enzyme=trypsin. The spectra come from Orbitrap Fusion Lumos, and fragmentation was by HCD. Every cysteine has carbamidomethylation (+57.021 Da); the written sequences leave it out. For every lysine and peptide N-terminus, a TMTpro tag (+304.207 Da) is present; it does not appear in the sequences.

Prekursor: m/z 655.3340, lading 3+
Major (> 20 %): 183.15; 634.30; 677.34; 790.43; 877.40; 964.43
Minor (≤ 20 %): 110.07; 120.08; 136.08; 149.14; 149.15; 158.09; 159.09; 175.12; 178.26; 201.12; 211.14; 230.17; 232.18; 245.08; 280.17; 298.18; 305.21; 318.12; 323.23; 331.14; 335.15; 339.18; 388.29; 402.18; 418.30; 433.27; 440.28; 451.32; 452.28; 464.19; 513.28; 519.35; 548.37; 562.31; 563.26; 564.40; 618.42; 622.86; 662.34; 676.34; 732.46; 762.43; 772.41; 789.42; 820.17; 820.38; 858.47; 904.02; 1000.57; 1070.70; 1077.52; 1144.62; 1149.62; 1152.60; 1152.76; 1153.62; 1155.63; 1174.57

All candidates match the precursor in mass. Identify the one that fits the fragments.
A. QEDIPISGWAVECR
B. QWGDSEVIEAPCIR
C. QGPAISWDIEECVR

Which one? A, QEDIPISGWAVECR.

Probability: 99%
Annotation:
175.12 y1
335.15 y2
464.19 y3
563.26 y4
634.30 y5
820.38 y6
877.40 y7
964.43 y8
1077.52 y9
1174.57 y10
433.27 b1
562.31 b2
677.34 b3
790.43 b4
1000.57 b6
1144.62 b8
158.09 y1-NH3
318.12 y2-NH3
402.18 y6-NH3^2+
772.41 b4-H2O
762.43 a4
183.15 int(IP-CO)
201.12 int(IS)
211.14 int(IP)
245.08 int(ED)
280.17 int(PIS-H2O)
298.18 int(PIS)
331.14 int(SGW)
159.09 imm(W)
305.21 intact tag